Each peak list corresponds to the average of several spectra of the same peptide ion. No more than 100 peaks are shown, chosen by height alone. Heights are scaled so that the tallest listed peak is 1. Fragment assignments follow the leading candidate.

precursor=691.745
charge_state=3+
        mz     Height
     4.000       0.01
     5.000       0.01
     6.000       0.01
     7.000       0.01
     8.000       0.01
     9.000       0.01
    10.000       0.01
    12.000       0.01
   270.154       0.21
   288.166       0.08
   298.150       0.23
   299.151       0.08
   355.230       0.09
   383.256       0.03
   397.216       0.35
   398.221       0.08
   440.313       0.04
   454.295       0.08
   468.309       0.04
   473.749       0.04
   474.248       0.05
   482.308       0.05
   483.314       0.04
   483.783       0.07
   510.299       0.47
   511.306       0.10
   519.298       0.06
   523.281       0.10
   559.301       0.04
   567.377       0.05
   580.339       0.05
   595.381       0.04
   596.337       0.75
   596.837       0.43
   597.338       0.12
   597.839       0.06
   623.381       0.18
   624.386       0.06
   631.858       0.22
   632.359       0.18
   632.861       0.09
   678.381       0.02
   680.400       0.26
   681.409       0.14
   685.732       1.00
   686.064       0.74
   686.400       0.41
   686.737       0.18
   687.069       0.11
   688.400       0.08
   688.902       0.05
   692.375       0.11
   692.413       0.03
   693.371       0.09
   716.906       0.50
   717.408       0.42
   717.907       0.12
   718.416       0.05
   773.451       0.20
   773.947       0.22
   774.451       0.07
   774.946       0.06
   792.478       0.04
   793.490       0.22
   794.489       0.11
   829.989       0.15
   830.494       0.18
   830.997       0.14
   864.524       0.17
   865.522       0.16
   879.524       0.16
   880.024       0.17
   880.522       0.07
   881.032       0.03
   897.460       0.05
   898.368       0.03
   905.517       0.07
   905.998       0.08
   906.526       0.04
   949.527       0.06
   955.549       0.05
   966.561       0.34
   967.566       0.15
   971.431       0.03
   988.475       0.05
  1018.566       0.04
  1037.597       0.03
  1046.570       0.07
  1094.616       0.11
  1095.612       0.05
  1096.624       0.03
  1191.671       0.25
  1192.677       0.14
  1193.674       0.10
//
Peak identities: 966.561 is y8, 483.783 is y8^2, 1037.597 is y9, 519.298 is y9^2, 1094.616 is y10, 1191.671 is y11, 596.337 is y11^2, 631.858 is y12^2, 688.400 is y13^2, 716.906 is y14^2, 773.451 is y15^2, 829.989 is y16^2, 879.524 is y17^2, 624.386 is y18^3, 949.527 is y8-NH3, 298.150 is b2-H2O, 397.216 is b3-H2O, 510.299 is b4-H2O, 623.381 is b5-H2O, 680.400 is b6-H2O, 793.490 is b7-H2O, 864.524 is b8-H2O, 905.517 is b17-H2O^2, 905.998 is b17-NH3^2, 288.166 is a2, 685.732 is parent-H2O^3, 355.230 is int(IGIA), 383.256 is int(VLIG), 299.151 is b2-H2O isotope, 398.221 is b3-H2O isotope, 511.306 is b4-H2O isotope, 596.837 is y11^2 isotope, 597.338 is y11^2 2nd isotope, 597.839 is y11^2 3rd isotope, 632.359 is y12^2 isotope, 632.861 is y12^2 2nd isotope, 681.409 is b6-H2O isotope, 686.064 is parent-H2O^3 isotope, 686.400 is parent-H2O^3 2nd isotope, 686.737 is parent-H2O^3 3rd isotope, 688.902 is y13^2 isotope, 717.408 is y14^2 isotope, 717.907 is y14^2 2nd isotope, 718.416 is y14^2 3rd isotope, 773.947 is y15^2 isotope, 774.451 is y15^2 2nd isotope, 774.946 is y15^2 3rd isotope, 794.489 is b7-H2O isotope, 830.494 is y16^2 isotope, 830.997 is y16^2 2nd isotope, 865.522 is b8-H2O isotope, 880.024 is y17^2 isotope, 880.522 is y17^2 2nd isotope, 881.032 is y17^2 3rd isotope, 967.566 is y8 isotope, 1095.612 is y10 isotope, 1096.624 is y10 2nd isotope, 1192.677 is y11 isotope, 1193.674 is y11 2nd isotope
Hits: {"W[Oxidation]LVLIGIAPGAPERPQLVK": "99%"}
PTMs: oxidation on W1 | Formula: C98H161N25O24 | Residues the ladder does not order: P12-K19

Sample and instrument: Material from Zea mays was analysed. Frag. method: CID.